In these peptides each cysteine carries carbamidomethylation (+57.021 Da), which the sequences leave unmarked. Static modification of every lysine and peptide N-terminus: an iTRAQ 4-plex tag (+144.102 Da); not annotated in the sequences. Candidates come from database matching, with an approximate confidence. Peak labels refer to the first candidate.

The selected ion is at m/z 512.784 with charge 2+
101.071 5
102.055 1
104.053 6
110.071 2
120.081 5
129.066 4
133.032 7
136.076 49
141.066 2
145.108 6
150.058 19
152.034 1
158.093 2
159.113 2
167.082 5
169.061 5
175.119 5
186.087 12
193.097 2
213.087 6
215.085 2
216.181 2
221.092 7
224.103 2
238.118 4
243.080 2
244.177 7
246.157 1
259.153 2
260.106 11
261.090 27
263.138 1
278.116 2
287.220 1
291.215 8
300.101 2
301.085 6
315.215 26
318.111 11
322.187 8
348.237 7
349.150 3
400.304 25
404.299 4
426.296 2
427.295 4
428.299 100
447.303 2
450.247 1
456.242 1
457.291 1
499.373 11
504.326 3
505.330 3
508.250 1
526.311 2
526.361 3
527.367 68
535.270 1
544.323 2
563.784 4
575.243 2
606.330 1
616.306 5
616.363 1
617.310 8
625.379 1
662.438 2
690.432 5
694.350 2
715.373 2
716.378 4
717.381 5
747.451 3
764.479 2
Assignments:
101.071  immonium Q
104.053  immonium M
136.076  immonium Y
145.108  intact tag
150.058  y1
158.093  internal GQ-CO
186.087  internal GQ
193.097  internal YG-CO
216.181  a1
221.092  internal YG
244.177  b1
260.106  y2-H2O
261.090  y2-NH3
263.138  internal VY
278.116  y2
287.220  a2
315.215  b2
318.111  y3-NH3
349.150  internal YGQ
400.304  a3
428.299  b3
499.373  a4
527.367  b4
662.438  a5
690.432  b5
747.451  b6
Top candidate: VALVYGQM
Reliability: 99%
Modified residues: only the fixed ones; Elemental formula: C44[13C]3H77N10[15N]O12S; Backbone bonds with an ion: 7 of 7

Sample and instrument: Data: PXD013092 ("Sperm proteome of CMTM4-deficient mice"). Organism(s): Mus musculus. Sample details: material: sperm; itraq mix: Cmtm4 knockout and wild type. Peptides were produced with trypsin as the protease. The instrument was Q Exactive.